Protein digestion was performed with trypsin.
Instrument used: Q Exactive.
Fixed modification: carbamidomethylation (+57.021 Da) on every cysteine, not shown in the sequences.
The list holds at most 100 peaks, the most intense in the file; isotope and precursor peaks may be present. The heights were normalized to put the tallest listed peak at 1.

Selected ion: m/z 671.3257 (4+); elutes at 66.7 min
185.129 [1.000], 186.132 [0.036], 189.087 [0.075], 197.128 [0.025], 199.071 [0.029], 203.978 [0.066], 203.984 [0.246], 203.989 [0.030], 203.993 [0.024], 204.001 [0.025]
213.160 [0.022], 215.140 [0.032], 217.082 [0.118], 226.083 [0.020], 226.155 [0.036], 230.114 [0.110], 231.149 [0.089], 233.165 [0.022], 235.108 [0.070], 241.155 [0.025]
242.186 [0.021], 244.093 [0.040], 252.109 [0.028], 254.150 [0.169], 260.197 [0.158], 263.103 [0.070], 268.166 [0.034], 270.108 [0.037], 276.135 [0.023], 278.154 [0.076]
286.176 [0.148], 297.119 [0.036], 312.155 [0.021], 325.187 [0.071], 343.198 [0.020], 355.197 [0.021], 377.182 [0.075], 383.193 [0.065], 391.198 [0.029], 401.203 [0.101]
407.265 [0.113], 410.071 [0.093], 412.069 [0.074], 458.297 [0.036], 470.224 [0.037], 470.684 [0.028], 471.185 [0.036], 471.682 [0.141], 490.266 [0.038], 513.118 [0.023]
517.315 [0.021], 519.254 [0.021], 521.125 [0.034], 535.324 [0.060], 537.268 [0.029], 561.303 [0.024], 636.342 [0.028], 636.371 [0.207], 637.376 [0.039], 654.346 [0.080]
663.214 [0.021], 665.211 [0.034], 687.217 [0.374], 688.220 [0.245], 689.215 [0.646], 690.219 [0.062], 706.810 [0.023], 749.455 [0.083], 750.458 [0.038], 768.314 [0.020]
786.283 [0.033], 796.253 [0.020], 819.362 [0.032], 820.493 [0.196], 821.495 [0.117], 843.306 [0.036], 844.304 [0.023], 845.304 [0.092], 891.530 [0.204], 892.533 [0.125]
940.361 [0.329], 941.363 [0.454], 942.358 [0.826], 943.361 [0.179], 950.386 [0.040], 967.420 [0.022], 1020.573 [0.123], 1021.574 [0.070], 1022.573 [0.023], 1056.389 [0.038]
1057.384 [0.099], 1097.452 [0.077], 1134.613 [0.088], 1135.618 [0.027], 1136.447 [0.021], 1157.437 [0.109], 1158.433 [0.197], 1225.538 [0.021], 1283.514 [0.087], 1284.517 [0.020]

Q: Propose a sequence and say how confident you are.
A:
1) KFDEGRVDYDGEHNEAAITQFIK (99%)

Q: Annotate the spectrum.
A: 242.186 (y2-H2O), 252.109 (b4-NH3 2+), 260.197 (y2), 268.166 (y4 2+), 391.198 (b3), 407.265 (y3), 517.315 (y4-H2O), 535.324 (y4), 636.342 (y11 2+), 636.371 (y5), 637.376 (y5 isotope), 749.455 (y6), 750.458 (y6 isotope), 820.493 (y7), 821.495 (y7 isotope), 891.530 (y8), 892.533 (y8 isotope), 967.420 (b17 2+), 1020.573 (y9), 1021.574 (y9 isotope), 1022.573 (y9 2nd isotope), 1134.613 (y10), 1135.618 (y10 isotope), 1225.538 (b10)

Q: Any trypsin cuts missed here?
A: The sequence shows 2: after K1 and R6.

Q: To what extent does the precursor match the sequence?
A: The theoretical value, m/z 671.3253, yields a relative error of +0.6 ppm.

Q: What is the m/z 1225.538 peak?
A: Ion: b10. m/z: 1225.538. Corresponds to the first 10 residues (KFDEGRVDYD), charge 1+.